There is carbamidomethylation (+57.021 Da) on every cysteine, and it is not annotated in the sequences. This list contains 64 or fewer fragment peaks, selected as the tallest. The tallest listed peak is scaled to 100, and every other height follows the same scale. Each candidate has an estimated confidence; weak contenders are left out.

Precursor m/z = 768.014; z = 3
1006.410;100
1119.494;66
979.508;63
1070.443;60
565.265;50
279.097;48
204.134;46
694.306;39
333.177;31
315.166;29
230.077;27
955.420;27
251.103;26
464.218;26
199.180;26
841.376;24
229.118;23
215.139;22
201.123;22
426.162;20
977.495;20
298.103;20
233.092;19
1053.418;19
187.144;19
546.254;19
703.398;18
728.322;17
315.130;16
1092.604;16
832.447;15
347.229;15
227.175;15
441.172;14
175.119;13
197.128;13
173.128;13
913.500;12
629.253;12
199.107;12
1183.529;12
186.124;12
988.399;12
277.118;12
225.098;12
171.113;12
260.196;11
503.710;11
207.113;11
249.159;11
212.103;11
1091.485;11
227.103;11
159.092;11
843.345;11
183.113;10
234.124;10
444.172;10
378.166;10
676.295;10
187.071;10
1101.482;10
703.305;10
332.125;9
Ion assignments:
204.134 → y2
333.177 → y3
464.218 → y4
565.265 → y5
694.306 → y6
841.376 → y7
955.420 → y8
1070.443 → y9
1183.529 → y10
279.097 → b2
378.166 → b3
703.305 → b6
1006.410 → b9
503.710 → b9(2+)
1119.494 → b10
186.124 → y2-H2O
315.166 → y3-H2O
676.295 → y6-H2O
1053.418 → y9-NH3
988.399 → b9-H2O
1101.482 → b10-H2O
251.103 → a2
173.128 → int(VT-CO)
183.113 → int(VT-H2O)
187.071 → int(EG)
199.180 → int(II-CO)
201.123 → int(VT)
225.098 → int(SH)
227.175 → int(II)
229.118 → int(DI)
230.077 → int(DN)
277.118 → int(FE)
441.172 → int(HSTD)
Leading candidate: YDVTSHSTDIIDNFETMEGK
Estimated probability: 99%
Competing matches: none
Mods: none
Backbone bonds with an ion: 13 of 19
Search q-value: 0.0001
From protein: Lysine--tRNA ligase (lysS, C7G5P4)
Position in protein: 38-57
Neutral mass: 2301.020 Da

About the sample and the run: Taxonomy: Roseburia intestinalis L1-82. Experimental condition: strain: L1-82; genome: PRJNA30005; medium: YCFA with 0.5% glucose; time: mid-exponential phase. Protein digestion was performed with trypsin. Run on Q Exactive, fragmented with HCD.